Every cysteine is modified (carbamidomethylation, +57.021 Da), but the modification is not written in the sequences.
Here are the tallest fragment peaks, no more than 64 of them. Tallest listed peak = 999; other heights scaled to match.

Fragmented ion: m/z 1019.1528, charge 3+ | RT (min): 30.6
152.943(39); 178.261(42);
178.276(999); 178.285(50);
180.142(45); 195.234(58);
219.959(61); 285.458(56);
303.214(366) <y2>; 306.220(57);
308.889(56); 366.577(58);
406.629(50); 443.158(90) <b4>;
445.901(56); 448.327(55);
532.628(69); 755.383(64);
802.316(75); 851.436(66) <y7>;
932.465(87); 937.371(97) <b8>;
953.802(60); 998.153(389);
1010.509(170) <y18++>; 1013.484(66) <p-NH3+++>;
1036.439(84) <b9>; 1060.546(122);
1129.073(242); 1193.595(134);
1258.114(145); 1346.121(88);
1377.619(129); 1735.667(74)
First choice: (-17.03)-QSPM(+15.99)VEEHVTSAEERPIVADSFAQDKR
Estimated probability: 60%
Could also be: other (40%)
Neutral mass: 3054.437 Da

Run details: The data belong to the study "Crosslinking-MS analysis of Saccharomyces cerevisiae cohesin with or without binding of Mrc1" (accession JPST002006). Derived from Saccharomyces cerevisiae. Recorded for this sample: material: purified proteins (cohesin, Tof1-Csm3, Chl1); treatment: with Mrc1; extract: size exclusion chromatography crosslink enrichment; fraction: SEC fraction 7. Enzyme used for proteolysis: trypsin. Spectrometer: Orbitrap Fusion Lumos.